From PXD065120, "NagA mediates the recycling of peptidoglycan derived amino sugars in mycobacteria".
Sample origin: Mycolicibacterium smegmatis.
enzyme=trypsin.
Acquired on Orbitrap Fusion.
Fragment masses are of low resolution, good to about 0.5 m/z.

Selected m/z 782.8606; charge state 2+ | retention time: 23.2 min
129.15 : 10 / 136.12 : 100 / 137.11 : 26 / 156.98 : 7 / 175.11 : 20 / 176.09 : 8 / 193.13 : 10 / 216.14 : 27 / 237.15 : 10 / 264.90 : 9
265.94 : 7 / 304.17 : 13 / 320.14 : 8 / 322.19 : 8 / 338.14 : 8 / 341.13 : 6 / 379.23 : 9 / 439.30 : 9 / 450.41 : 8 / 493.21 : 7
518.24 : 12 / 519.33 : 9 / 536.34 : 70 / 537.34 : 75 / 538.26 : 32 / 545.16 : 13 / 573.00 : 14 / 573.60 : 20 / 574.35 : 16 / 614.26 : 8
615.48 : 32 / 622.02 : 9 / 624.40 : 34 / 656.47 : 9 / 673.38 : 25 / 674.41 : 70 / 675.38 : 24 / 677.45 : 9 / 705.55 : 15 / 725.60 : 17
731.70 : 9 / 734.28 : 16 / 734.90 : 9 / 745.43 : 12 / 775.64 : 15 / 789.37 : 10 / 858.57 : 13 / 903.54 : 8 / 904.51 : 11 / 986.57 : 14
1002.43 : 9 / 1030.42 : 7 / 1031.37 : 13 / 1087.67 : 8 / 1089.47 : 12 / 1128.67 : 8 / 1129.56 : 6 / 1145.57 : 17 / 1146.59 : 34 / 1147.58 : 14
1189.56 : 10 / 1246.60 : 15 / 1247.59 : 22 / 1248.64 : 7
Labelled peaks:
175.11 y1
338.14 y2
439.30 y3
536.34 y4
673.38 y5
1030.42 y8
1087.67 y9
573.00 y10(2+)
156.98 b2
129.15 a2
450.41 a5
518.24 y4-H2O or b6-NH3
614.26 b12(2+) or y11-H2O(2+)
136.12 imm(Y)
Suggested sequence: VGYTGGQNDHPTYR (very high, 99%)
Modifications: none; Formula: C67H97N21O23; Calculated monoisotopic mass: 1563.7066 Da; Share of listed intensity explained: 27%; Cleavages seen: 9 of 13; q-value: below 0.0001; Source protein: Peptide methionine sulfoxide reductase MsrA (msrA, A0R6A2); Location: 32-45; Taxon: Mycolicibacterium smegmatis; Observed mass: 1563.707 Da; Residues the ladder does not order: V1-G2, Y3-T4, Q7-D9